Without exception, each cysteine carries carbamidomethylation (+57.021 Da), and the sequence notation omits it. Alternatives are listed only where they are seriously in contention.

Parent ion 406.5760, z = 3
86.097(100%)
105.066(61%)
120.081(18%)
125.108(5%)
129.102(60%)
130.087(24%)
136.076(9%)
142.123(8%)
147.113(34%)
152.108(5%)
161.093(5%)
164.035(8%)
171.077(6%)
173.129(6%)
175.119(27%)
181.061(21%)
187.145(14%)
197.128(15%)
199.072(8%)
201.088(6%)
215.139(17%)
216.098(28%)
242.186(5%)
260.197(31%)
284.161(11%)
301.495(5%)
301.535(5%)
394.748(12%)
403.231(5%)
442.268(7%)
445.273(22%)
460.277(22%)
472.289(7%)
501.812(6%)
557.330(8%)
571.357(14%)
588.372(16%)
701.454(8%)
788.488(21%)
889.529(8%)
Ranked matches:
#1 SQLTSLKAELK 0.99
Modified residues: none
Formula: C53H96N14O18
Cleavages seen: 8 of 10
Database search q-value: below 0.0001
Measured neutral mass: 1216.706 Da
Residues whose order the peaks leave open: S1-Q2, A8-E9
Peaks accounted for: 147.11 -> y1+, 260.20 -> y2+, 460.28 -> y4+, 588.37 -> y5+, 701.45 -> y6+, 788.49 -> y7+, 394.75 -> y7++, 889.53 -> y8+, 445.27 -> y8++, 501.81 -> y9++, 216.10 -> b2+, 129.10 -> y1-H2O+, 130.09 -> y1-NH3+, 242.19 -> y2-H2O+, 442.27 -> y4-H2O+, 557.33 -> y10-NH3++, 199.07 -> b2-NH3+, 187.15 -> int. LT-CO, 197.13 -> int. LT-H2O, 201.09 -> int. AE, 215.14 -> int. LT, 86.10 -> imm(L/I)

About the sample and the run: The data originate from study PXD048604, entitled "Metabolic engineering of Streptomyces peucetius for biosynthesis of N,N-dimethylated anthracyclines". This one is from Streptomyces peucetius subsp. caesius. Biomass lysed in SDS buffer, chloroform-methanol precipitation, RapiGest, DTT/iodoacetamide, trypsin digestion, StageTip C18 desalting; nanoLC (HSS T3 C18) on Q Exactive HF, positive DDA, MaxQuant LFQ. Proteolysis was carried out with trypsin. Peptides were fragmented with HCD and the spectra were recorded on Q Exactive HF.